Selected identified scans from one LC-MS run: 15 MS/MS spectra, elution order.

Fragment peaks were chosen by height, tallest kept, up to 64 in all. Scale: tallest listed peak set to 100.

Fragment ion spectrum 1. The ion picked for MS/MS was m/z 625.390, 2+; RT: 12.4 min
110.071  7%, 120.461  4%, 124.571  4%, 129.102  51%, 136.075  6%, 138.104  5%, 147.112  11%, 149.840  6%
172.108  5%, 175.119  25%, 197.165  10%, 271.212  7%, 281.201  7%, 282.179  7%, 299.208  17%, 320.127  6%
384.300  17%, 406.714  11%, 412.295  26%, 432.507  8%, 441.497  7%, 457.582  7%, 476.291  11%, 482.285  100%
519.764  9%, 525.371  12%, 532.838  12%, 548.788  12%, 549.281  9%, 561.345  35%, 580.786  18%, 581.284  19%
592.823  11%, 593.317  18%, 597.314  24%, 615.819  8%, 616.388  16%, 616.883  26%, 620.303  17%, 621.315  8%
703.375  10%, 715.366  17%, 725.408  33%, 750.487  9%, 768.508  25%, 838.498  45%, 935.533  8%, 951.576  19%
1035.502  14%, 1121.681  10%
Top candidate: KGLILKDHGIR (prob. 0.99)
Modifications: none
Peak annotations: 110.071 imm H; 175.119 y1; 271.212 a3; 281.201 b3-H2O; 282.179 b3-NH3; 299.208 b3; 384.300 a4; 412.295 b4; 476.291 y8²⁺; 482.285 y4; 525.371 b5; 532.838 y9²⁺; 561.345 y10²⁺; 597.314 y5; 616.388 precursor-H2O²⁺; 616.883 precursor-NH3²⁺; 725.408 y6; 750.487 b7-H2O; 768.508 b7; 838.498 y7; 951.576 y8; 1121.681 y10

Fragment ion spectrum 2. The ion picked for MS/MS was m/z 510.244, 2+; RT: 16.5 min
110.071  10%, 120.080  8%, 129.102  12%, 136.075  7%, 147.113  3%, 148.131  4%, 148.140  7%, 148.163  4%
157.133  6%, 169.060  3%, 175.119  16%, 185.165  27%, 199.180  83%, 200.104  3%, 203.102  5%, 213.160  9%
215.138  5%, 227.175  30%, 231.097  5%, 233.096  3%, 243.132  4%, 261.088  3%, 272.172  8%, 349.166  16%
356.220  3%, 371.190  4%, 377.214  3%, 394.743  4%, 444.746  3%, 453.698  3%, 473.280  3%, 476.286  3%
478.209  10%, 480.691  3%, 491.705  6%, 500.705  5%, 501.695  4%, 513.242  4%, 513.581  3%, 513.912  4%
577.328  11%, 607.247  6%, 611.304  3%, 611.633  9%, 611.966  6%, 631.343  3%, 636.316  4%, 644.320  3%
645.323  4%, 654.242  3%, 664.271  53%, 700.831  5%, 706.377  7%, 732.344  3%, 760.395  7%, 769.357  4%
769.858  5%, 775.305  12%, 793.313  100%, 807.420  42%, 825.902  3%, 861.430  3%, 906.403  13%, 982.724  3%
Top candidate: LLEGEEC[+71.0371]R (prob. 0.90)
Peak annotations: 175.119 y1; 199.180 a2; 215.138 int(LE-CO); 227.175 b2; 243.132 int(LE); 349.166 y2; 356.220 b3; 453.698 y7²⁺; 478.209 y3; 607.247 y4; 664.271 y5; 775.305 y6-H2O; 793.313 y6; 906.403 y7
Looks chimeric with: IVTETVTTR, charge 2, m/z 510.29; its peaks: 213.160 b2; 377.214 y3; 577.328 y5; 706.377 y6; 807.420 y7

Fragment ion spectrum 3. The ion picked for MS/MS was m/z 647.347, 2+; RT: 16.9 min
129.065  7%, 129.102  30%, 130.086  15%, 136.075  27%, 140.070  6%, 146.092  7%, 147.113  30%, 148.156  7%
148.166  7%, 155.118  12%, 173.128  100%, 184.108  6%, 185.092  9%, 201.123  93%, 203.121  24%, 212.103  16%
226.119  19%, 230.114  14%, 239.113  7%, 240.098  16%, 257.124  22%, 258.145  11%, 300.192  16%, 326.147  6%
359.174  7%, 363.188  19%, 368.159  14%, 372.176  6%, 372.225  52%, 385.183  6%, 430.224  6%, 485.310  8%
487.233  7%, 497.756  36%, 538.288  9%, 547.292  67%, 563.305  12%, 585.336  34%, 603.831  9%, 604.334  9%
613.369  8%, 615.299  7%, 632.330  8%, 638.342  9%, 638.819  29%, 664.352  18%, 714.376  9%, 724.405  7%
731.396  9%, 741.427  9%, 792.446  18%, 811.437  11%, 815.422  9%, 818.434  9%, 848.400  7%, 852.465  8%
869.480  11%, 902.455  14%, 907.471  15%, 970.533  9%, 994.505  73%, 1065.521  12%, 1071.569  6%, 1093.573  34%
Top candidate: SLVSDKTSISEK (prob. 0.99)
Modifications: none
Peak annotations: 129.102 y1-H2O; 130.086 y1-NH3; 147.113 y1; 173.128 a2; 201.123 b2; 258.145 y2-H2O; 300.192 b3; 363.188 y3; 497.756 y9²⁺; 538.288 y10-H2O²⁺; 547.292 y10²⁺; 563.305 y5; 603.831 y11²⁺; 604.334 y11²⁺ isotope; 638.342 precursor-H2O²⁺; 664.352 y6; 731.396 b7; 792.446 y7; 818.434 b8; 907.471 y8; 994.505 y9; 1093.573 y10

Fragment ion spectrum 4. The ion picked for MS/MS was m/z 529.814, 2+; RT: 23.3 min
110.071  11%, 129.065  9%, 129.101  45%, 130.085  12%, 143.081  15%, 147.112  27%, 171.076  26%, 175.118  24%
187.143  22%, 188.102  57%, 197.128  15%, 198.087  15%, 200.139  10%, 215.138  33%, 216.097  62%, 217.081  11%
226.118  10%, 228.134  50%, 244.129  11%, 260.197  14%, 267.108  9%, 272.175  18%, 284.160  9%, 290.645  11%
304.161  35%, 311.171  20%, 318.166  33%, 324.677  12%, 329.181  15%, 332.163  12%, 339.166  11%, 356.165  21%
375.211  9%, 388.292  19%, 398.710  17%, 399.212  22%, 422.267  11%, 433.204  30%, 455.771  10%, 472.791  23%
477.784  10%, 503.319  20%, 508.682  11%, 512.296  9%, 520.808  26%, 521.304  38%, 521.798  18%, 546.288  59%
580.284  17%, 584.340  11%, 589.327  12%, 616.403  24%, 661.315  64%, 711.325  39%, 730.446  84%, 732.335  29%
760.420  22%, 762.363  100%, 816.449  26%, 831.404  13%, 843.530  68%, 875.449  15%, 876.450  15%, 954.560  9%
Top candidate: NTLNIDKLK (prob. 0.99)
Modifications: none
Peak annotations: 129.101 y1-H2O; 130.085 y1-NH3; 147.112 y1; 188.102 a2; 198.087 b2-H2O; 216.097 b2; 260.197 y2; 311.171 b3-H2O; 329.181 b3; 388.292 y3; 422.267 y7²⁺; 472.791 y8²⁺; 503.319 y4; 520.808 precursor-H2O²⁺; 521.304 precursor-NH3²⁺; 616.403 y5; 730.446 y6; 843.530 y7

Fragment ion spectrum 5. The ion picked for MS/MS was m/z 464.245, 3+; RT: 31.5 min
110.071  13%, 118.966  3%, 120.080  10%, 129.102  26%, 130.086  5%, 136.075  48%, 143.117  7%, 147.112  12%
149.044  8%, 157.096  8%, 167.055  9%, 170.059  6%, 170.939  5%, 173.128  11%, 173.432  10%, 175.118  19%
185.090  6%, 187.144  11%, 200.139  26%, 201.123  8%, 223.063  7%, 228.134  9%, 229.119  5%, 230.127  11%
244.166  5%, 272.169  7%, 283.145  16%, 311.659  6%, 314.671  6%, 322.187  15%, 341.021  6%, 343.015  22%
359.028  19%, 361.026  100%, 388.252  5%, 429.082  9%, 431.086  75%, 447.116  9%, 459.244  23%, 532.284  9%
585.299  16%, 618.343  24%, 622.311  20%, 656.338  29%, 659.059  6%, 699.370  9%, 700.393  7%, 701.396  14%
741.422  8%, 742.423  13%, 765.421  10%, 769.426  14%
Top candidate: AIRDEAIYHFR (prob. 0.99)
Modifications: none
Peak annotations: 110.071 imm H; 120.080 imm F; 136.075 imm Y; 175.118 y1; 230.127 y3²⁺; 311.659 y4²⁺; 322.187 y2; 459.244 y3; 585.299 b5; 622.311 y4; 656.338 b6; 741.422 a7; 769.426 b7

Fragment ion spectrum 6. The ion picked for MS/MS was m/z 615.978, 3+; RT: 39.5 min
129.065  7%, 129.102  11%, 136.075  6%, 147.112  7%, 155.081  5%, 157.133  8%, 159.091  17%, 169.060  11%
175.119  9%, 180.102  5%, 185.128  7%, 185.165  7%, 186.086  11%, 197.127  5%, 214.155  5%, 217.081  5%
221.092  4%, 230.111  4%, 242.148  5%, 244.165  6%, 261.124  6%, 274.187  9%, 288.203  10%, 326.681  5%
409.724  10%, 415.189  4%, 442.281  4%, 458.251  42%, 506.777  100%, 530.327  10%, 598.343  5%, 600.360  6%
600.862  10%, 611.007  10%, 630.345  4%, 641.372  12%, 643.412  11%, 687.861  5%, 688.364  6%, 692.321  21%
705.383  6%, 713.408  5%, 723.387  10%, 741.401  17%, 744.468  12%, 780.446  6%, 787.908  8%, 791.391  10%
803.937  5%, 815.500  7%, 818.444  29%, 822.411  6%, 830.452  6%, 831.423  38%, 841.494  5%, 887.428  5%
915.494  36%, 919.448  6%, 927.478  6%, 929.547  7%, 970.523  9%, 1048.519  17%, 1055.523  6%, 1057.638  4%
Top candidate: RGALQGSAWQVSSEDVR (prob. 0.90)
Modifications: none
Peak annotations: 159.091 imm W; 175.119 y1; 274.187 y2; 326.681 b7-H2O²⁺; 692.321 y6; 713.408 a8; 723.387 b8-H2O; 741.401 b8; 791.391 y7; 919.448 y8; 927.478 b9

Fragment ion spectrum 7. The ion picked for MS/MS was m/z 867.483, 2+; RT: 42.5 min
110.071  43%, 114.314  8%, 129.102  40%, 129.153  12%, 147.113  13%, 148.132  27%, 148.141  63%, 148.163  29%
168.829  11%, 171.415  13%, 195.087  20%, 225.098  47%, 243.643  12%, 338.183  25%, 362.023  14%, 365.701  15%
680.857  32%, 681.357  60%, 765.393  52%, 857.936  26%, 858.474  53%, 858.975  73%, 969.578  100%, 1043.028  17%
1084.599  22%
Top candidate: HSIAQLDPEALGNIKK (prob. 0.90)
Modifications: none
Peak annotations: 110.071 imm H; 129.102 y1-H2O; 147.113 y1; 225.098 b2; 338.183 b3; 765.393 b7; 858.474 precursor-H2O²⁺; 858.975 precursor-NH3²⁺; 969.578 y9; 1084.599 y10

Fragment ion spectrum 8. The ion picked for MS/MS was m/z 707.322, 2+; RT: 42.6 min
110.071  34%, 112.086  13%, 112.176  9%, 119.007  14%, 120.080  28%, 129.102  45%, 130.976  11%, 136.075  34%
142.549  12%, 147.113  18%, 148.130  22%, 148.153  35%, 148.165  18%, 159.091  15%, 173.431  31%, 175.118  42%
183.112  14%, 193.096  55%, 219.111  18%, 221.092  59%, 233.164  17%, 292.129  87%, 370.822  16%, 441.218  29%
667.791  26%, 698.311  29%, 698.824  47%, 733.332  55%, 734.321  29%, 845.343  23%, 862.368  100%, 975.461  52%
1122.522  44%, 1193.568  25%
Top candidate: GYAFIEYEHER (prob. 0.99)
Modifications: none
Peak annotations: 110.071 imm H; 112.086 imm R-NH3; 120.080 imm F; 136.075 imm Y; 175.118 y1; 193.096 a2; 219.111 int(AF); 221.092 b2; 292.129 b3; 441.218 y3; 698.311 precursor-H2O²⁺; 733.332 y5; 845.343 y6-NH3; 862.368 y6; 975.461 y7; 1122.522 y8; 1193.568 y9

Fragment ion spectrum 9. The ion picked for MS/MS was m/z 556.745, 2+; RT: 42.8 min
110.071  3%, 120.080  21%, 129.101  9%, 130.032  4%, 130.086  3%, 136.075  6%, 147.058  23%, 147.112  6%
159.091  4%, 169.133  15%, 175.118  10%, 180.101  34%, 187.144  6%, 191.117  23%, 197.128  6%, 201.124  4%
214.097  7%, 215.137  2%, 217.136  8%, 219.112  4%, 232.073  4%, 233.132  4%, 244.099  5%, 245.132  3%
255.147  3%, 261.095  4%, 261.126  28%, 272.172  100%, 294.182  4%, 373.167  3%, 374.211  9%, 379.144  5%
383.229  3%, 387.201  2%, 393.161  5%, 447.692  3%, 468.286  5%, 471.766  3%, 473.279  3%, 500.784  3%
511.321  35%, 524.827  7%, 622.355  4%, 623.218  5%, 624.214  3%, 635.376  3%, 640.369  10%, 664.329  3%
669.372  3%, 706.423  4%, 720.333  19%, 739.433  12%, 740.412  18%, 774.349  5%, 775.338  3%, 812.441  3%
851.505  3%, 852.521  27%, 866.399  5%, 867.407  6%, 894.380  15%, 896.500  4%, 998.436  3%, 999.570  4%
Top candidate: AFC[+71.0371]GFEDPR (prob. 0.90)
Peak annotations: 120.080 imm F; 175.118 y1; 191.117 a2; 219.112 b2; 255.147 y2-NH3; 272.172 y2; 379.144 int(FC[+71.0371]G); 387.201 y3; 393.161 b3; 447.692 y7²⁺; 720.333 y6; 894.380 y7
Looks chimeric with: IM(ox)LVEPPVAK, charge 2, m/z 556.82; its peaks: 147.112 y1; 261.126 b2; 374.211 b3; 473.279 b4; 511.321 y5; 640.369 y6; 739.433 y7; 852.521 y8

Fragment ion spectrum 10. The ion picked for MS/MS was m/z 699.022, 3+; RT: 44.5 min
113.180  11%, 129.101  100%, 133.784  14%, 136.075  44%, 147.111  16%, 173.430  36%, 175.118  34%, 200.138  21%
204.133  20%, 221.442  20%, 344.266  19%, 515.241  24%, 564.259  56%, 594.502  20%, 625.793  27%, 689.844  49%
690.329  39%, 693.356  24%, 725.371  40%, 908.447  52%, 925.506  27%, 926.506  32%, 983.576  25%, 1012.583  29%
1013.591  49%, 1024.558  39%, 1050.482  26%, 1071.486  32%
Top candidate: [+42.0106]-AC[+71.0371]ARPLISVYSEKGESSGK (prob. 0.90)
Peak annotations: 129.101 y1-H2O; 136.075 imm Y; 147.111 y1; 204.133 y2; 515.241 b4; 564.259 y6; 693.356 precursor-NH3³⁺; 725.371 b6; 908.447 y9; 925.506 b8; 1024.558 b9; 1071.486 y10

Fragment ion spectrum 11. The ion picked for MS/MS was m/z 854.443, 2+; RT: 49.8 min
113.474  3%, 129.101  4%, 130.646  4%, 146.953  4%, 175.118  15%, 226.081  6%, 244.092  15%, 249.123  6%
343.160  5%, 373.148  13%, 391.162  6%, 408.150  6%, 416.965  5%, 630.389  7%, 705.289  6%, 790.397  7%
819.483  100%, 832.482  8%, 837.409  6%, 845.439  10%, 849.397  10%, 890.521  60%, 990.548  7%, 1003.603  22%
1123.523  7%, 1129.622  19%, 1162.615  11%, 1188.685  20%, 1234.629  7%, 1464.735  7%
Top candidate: EFNEGQIAPPSHLIR (prob. 0.90)
Modifications: none
Peak annotations: 175.118 y1; 226.081 int(NE-H2O); 244.092 int(NE); 249.123 a2; 373.148 b3-H2O; 391.162 b3; 705.289 b6; 819.483 y7; 845.439 precursor-H2O²⁺; 890.521 y8; 1003.603 y9; 1188.685 y11

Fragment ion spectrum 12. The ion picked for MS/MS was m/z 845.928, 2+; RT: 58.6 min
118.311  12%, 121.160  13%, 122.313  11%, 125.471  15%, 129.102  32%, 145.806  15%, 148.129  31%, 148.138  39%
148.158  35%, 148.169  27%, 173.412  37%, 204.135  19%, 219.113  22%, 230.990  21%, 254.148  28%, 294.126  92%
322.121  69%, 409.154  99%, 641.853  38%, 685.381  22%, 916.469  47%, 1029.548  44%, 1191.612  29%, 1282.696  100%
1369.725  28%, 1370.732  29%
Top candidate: C[+71.0371]FSPGVIEVQEVQGK (prob. 0.90)
Peak annotations: 129.102 y1-H2O; 204.135 y2; 254.148 int(PGV); 294.126 a2; 322.121 b2; 409.154 b3; 641.853 y12²⁺; 916.469 y8; 1029.548 y9; 1282.696 y12; 1369.725 y13; 1370.732 y13 isotope

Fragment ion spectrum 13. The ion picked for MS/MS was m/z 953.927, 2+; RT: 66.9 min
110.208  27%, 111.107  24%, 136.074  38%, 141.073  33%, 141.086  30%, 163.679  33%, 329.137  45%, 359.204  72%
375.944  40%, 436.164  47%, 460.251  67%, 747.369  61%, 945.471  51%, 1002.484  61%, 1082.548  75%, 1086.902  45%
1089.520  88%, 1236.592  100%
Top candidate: DFSASYFSGEQEVTPSR (prob. 0.90)
Modifications: none
Peak annotations: 136.074 imm Y; 359.204 y3; 460.251 y4; 945.471 y8; 1002.484 y9; 1089.520 y10; 1236.592 y11

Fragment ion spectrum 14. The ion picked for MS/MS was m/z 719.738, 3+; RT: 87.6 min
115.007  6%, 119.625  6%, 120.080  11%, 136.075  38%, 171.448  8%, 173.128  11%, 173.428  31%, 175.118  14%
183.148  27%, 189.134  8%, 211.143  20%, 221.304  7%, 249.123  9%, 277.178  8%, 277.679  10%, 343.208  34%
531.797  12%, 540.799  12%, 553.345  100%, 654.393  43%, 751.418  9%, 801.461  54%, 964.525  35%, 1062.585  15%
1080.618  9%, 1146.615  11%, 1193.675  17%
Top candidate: LPPKVESLESLYFTPIPAR (prob. 0.90)
Modifications: none
Peak annotations: 120.080 imm F; 136.075 imm Y; 175.118 y1; 183.148 a2; 211.143 b2; 249.123 int(FT); 277.178 y5²⁺; 343.208 y3; 531.797 b10-H2O²⁺; 540.799 b10²⁺; 553.345 y5; 654.393 y6; 801.461 y7; 964.525 y8; 1062.585 b10-H2O; 1193.675 b11

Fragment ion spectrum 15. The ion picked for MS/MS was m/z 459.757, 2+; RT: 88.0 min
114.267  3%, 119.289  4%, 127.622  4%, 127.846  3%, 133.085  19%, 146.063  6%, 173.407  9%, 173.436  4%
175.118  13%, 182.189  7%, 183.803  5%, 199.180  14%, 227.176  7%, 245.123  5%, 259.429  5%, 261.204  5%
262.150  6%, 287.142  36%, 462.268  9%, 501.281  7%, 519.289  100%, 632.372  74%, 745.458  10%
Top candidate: (ac)-MILGSLSR (prob. 0.99)
Modifications: acetylation on the N-terminus
Peak annotations: 146.063 a1; 175.118 y1; 199.180 int(IL-CO); 227.176 int(IL); 245.123 y2-NH3; 262.150 y2; 287.142 b2; 462.268 y4; 501.281 y5-H2O; 519.289 y5; 632.372 y6; 745.458 y7

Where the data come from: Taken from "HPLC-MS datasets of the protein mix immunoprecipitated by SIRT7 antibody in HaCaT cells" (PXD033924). Origin (species): Homo sapiens. Conditions of this sample: strain: HaCaT; material: keratinocyte cell lysate; medium: DMEM with 10% fetal bovine serum. Protease for the digest: trypsin. Setup: Orbitrap Fusion, HCD.